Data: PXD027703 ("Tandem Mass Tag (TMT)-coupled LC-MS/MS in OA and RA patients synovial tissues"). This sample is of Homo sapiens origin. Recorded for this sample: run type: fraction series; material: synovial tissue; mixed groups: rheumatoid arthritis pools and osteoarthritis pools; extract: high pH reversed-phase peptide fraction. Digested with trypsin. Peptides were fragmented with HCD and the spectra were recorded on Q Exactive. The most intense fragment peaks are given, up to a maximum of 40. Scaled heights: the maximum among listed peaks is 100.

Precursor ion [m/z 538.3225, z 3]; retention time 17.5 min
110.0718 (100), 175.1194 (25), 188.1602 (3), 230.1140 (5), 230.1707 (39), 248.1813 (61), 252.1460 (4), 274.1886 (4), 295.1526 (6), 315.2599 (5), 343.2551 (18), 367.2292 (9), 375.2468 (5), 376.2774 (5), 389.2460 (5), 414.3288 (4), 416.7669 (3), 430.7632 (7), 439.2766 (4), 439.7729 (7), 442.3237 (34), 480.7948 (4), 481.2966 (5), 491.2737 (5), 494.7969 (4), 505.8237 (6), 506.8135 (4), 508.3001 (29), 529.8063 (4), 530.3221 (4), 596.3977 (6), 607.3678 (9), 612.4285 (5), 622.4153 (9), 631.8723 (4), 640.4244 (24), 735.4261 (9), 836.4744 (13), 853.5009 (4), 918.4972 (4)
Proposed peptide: [+229.1629]-LVPTHTQVPVHR
Estimated confidence: near certain, 99%
PTMs: a TMT 6/10/11-plex tag on the N-terminus; Molecular formula: C70[13C]4H122N21[15N]O18; Monoisotopic mass: 1611.9412 Da; Precursor mass error: +2.8 ppm; Intensity explained: 72%; Cleavages seen: 8 of 11; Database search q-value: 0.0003; Protein match: Sorting nexin-18 (SNX18, Q96RF0); Position in protein: 300-311; Order not shown by the fragments: P3-T4, P9-H11
Explained peaks: imm H = 110.07 | y1 = 175.12 | internal-TQ = 230.11 | whole tag = 230.17 | y2-NH3 = 295.15 | a1 = 315.26 | b1 = 343.26 | b5 2+ = 389.25 | a2 = 414.33 | b6-H2O 2+ = 430.76 | b6 2+ = 439.77 | b2 = 442.32 | y4-NH3 = 491.27 | b7-H2O 2+ = 494.80 | y4 = 508.30 | y5 = 607.37 | a4 = 612.43 | b4-H2O = 622.42 | b4 = 640.42 | y6 = 735.43 | y7 = 836.47